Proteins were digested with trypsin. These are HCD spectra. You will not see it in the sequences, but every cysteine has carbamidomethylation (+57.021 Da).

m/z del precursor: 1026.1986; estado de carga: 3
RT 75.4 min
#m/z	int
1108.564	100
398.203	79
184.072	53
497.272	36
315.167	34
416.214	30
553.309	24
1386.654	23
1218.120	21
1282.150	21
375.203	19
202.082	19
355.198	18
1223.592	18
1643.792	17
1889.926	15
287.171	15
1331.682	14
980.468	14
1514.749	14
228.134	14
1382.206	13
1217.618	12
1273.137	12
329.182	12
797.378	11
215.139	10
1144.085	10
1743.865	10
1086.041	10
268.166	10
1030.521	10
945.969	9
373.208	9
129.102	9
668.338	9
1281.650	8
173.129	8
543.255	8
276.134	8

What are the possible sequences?
(+43.01)-SALTVQFVQGIFVEKYDPTIEDSYRK
Posterior probability: 0.99
Also possible: none in contention

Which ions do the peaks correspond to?
y1-18 (129.102), b2-18 (184.072), b2 (202.082), int LT (215.139), int VQ (228.134), int QF (276.134), a3 (287.171), b3 (315.167), int TVQ (329.182), int VQF (375.203), b4-18 (398.203), b4 (416.214), b5-18 (497.272), y4 (553.309), y5 (668.338), y6 (797.378), y17^2+ (1030.521), y18-17^2+ (1086.041), y9 (1108.564), y19^2+ (1144.085), y20^2+ (1217.618), y20^2+ iso1 (1218.120), y10 (1223.592), y21-17^2+ (1273.137), y21^2+ (1281.650), y21^2+ iso1 (1282.150), y11 (1386.654), y12 (1514.749), y13 (1643.792), y15 (1889.926)

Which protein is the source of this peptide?
Ras-related protein Rap-1A (RAP1A, P62834), residues 17 to 42; the same sequence is also encoded elsewhere (other genes: 1).

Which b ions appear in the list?
b2, b3 and b4.

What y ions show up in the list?
y4, y5, y6, y9, y10, y11, y12, y13, y15, y17, y19, y20 and y21.